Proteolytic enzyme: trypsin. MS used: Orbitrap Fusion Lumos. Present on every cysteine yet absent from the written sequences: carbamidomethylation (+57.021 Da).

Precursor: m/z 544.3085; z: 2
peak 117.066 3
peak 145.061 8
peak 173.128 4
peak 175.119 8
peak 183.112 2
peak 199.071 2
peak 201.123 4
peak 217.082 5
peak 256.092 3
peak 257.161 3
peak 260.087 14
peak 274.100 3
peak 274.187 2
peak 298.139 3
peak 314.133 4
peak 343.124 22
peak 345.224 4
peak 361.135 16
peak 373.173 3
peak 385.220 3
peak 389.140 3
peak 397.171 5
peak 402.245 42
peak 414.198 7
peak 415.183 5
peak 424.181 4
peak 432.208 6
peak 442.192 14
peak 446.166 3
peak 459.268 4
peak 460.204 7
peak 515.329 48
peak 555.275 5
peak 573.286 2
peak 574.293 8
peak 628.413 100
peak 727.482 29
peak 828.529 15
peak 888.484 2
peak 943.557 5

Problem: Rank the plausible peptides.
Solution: SGDTVLIGAVR
How sure: 0.99
Close rivals: none

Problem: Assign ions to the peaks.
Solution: 628.413 y6+; 515.329 y5+; 402.245 y4+; 727.482 y7+; 343.124 b4-H2O+; 361.135 b4+; 828.529 y8+; 260.087 b3+; 442.192 b5-H2O+; 175.119 y1+; 145.061 b2+; 460.204 b5+; 432.208 a5+; 217.082 int(DT); 555.275 b6-H2O+; 943.557 y9+; 201.123 int(TV); 345.224 y3+; 173.128 int(TV-CO); 373.173 int(GDTV); 257.161 y2-NH3+; 385.220 y4-NH3+; 117.066 a2+; 573.286 b6+; 274.187 y2+; 183.112 int(TV-H2O); 199.071 int(DT-H2O)

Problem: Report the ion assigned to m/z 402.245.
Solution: The peak at m/z 402.245 comes from y4+, that is, the last 4 residues (GAVR), charge 1+.